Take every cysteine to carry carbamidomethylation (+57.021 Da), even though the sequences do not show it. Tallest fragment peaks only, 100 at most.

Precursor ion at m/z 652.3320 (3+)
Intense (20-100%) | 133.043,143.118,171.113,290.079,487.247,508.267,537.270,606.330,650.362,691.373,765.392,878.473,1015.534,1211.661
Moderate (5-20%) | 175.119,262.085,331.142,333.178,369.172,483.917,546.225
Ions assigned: {"175.119": "y1", "650.362": "y5", "765.392": "y6", "878.473": "y7", "1015.534": "y8", "508.267": "y8 2+", "1211.661": "y10", "606.330": "y10 2+", "691.373": "y12 2+", "171.113": "b2", "331.142": "b3", "143.118": "a2", "262.085": "int(CE-CO)", "290.079": "int(CE)", "133.043": "immonium C(cam)"}
Best match: VACENGLPVHLDQSIFR
Confidence in the match: 0.99
Next best: none in contention
Mods: only the fixed ones; Chemical formula: C85H135N25O26S; Theoretical neutral mass: 1953.9731 Da; Precursor error: +0.6 ppm; Intensity explained: 86%; Bond coverage: 9 of 16; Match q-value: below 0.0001; From protein: Angiogenin (ANG, P03950); Taxon: Homo sapiens; Order not fixed by the main ion series: V1-A2, E4-N5, G6-L7, P8-V9, Q13-F16

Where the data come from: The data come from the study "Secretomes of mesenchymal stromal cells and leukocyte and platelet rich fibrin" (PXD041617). Material from Homo sapiens was analysed. Experimental condition: material: L-PRF conditioned medium; extract: conditioned medium, 3 kDa ultrafiltration. Proteins were proteolysed with trypsin. Instrument: LTQ Orbitrap Elite (fragmentation by HCD).